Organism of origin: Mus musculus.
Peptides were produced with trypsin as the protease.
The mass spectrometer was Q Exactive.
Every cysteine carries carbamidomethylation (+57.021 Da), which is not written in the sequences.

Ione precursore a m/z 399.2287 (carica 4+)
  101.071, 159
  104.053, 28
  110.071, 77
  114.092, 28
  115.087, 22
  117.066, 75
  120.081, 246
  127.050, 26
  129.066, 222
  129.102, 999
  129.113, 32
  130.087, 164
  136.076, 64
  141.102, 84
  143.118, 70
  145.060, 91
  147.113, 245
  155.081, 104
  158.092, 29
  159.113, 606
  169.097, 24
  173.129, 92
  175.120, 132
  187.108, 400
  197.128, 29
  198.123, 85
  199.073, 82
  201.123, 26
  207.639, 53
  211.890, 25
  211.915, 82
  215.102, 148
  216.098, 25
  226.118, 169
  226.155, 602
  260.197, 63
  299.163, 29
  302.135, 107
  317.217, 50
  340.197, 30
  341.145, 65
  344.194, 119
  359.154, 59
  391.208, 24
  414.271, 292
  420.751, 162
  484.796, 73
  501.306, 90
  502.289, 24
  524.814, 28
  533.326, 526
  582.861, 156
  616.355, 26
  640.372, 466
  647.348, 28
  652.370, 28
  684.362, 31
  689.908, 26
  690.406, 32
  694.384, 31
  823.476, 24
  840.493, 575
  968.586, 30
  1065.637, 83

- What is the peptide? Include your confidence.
  AGSVDVPKPNKSPGIK (prob. 99%)

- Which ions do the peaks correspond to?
  147.11 y1
260.20 y2
317.22 y3
159.11 y3^2
414.27 y4
207.64 y4^2
501.31 y5
840.49 y8
420.75 y8^2
968.59 y9
484.80 y9^2
1065.64 y10
533.33 y10^2
582.86 y11^2
640.37 y12^2
689.91 y13^2
129.07 b2
216.10 b3
129.10 y1-H2O
130.09 y1-NH3
823.48 y8-NH3
524.81 y10-NH3^2
101.07 a2
117.07 int(GS-CO)
127.05 int(GS-H2O)
145.06 int(GS)
155.08 int(PG)
169.10 int(SV-H2O)
187.11 int(SV)
197.13 int(VP)
215.10 int(VD)
226.16 int(PK)
302.14 int(SVD)
340.20 int(KPN)
359.15 int(GSVD)
690.41 y13^2 M+1